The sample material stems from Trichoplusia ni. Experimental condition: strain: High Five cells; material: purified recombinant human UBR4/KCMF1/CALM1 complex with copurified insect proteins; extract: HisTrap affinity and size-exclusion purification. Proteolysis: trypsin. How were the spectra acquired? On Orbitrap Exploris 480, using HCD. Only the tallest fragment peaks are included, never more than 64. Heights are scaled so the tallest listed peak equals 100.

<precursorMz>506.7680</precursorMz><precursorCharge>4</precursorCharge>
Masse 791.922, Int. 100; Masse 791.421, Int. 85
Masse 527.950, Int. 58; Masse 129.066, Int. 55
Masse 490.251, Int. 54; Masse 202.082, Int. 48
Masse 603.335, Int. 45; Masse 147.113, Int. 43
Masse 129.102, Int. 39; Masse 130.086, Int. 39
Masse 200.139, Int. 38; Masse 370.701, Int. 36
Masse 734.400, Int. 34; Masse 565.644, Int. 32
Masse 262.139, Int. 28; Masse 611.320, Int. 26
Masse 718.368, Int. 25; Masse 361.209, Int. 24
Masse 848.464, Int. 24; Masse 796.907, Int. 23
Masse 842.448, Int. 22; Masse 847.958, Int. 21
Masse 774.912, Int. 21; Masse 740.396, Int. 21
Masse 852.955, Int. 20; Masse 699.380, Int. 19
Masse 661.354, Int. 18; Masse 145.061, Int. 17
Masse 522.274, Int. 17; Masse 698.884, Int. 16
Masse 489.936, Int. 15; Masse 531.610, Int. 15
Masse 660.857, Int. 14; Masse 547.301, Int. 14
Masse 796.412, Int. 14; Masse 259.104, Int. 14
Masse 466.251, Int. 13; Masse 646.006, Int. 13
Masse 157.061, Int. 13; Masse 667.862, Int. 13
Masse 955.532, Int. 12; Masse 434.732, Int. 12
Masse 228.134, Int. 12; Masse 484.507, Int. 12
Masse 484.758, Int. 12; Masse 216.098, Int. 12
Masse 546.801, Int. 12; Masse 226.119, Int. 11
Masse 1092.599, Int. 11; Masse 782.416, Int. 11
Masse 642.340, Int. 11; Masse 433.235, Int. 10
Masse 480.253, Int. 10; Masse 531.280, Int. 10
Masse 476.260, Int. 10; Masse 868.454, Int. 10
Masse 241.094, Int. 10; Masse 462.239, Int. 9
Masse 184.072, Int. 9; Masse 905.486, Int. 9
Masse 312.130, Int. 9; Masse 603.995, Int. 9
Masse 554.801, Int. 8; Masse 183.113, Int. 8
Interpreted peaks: 147.113 (y1); 262.139 (y2); 361.209 (y3); 490.251 (y4); 603.335 (y5); 740.396 (y6); 370.701 (y6^2+); 868.454 (y8); 434.732 (y8^2+); 642.340 (y12^2+); 698.884 (y13^2+); 734.400 (y14^2+); 489.936 (y14^3+); 791.421 (y15^2+); 527.950 (y15^3+); 847.958 (y16^2+); 565.644 (y16^3+); 129.066 (b2); 216.098 (b3); 129.102 (y1-H2O); 130.086 (y1-NH3); 782.416 (y15-H2O^2+); 312.130 (b4-H2O); 145.061 (int. GS); 184.072 (int. SN-H2O); 200.139 (int. NI-CO); 202.082 (int. SN); 228.134 (int. NI); 241.094 (int. GSN-H2O); 259.104 (int. GSN); 699.380 (y13^2+ 13C); 791.922 (y15^2+ 13C); 848.464 (y16^2+ 13C)
Candidate: AGSNINAIRSATGAHIEVDK
ID confidence: high
PTMs: none; Formula: C84H142N28O30; Precursor mass error: -0.9 ppm; Share of listed intensity explained: 70%; Taxon: Trichoplusia ni; Residues whose order the peaks leave open: A1-G2, R9-T12, G13-A14